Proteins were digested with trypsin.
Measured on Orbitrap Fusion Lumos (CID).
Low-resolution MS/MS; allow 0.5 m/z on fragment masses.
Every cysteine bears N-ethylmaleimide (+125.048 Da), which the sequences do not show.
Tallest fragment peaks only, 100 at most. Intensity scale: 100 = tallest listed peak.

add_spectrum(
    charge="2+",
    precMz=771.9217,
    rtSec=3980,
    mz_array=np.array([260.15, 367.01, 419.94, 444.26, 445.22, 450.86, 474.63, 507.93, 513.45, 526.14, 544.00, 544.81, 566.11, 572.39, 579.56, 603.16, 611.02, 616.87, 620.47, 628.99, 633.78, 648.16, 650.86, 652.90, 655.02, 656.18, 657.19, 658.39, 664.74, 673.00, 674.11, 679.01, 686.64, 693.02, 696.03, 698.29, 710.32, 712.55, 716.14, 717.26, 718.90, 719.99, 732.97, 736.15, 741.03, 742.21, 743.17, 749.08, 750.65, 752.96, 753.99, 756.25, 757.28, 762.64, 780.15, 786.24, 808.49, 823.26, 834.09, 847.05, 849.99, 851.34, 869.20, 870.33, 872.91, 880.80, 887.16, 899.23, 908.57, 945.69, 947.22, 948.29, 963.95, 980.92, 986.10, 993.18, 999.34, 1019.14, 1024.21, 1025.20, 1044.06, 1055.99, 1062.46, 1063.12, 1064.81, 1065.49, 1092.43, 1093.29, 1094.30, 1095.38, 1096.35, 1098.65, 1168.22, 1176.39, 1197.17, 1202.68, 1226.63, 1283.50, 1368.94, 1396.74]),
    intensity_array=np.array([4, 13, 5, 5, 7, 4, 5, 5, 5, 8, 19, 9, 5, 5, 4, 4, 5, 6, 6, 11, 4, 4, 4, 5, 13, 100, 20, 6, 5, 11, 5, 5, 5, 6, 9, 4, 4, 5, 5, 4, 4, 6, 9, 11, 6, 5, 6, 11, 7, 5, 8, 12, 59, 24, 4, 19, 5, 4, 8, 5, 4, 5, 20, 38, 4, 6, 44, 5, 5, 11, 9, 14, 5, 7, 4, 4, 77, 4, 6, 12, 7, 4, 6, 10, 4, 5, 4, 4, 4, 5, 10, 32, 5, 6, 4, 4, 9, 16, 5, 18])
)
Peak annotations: 260.15 y2 | 656.18 y6 | 757.28 y7 | 870.33 y8 | 999.34 y9 | 1098.65 y10 | 1226.63 y11 | 445.22 b5 | 544.00 b6 | 673.00 b7 | 786.24 b8 | 887.16 b9 | 1283.50 b13 | 1396.74 b14 | 526.14 b6-H2O | 655.02 b7-H2O | 869.20 b9-H2O | 1095.38 b11-H2O | 1096.35 b11-NH3 | 762.64 precursor-H2O++ | 544.81 b6 isotope | 657.19 y6 isotope | 674.11 b7 isotope
Rank 1: SAASQVELTPEGIIK
Estimated confidence: very high
PTMs: none
Calculated monoisotopic mass: 1541.8301 Da
Precursor mass error: -0.8 ppm
Bond coverage: 8 of 14
Precursor neutral mass: 1541.829 Da
Residues whose order the peaks leave open: S1-S4, P10-I13